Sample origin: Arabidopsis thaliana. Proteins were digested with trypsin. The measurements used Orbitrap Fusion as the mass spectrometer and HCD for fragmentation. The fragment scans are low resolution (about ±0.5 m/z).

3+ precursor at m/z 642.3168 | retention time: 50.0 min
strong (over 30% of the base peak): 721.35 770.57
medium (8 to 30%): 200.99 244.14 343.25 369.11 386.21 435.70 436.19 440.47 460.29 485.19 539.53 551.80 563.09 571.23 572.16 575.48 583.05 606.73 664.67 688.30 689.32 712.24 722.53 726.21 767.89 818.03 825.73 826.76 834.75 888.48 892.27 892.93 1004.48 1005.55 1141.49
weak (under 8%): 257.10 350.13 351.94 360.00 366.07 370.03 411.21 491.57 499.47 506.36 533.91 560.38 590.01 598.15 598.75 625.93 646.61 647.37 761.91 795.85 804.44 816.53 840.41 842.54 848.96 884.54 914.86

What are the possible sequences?
AANEVLDAHSNDIESALR
Probability correct: 0.99

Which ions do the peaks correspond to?
575.48 y5, 688.30 y6, 1004.48 y9, 1141.49 y10, 571.23 y10 2+, 606.73 y11 2+, 664.67 y12 2+, 721.35 y13 2+, 770.57 y14 2+, 834.75 y15 2+, 892.27 y16 2+, 257.10 b3, 386.21 b4, 485.19 b5, 369.11 b4-NH3, 1005.55 y9 isotope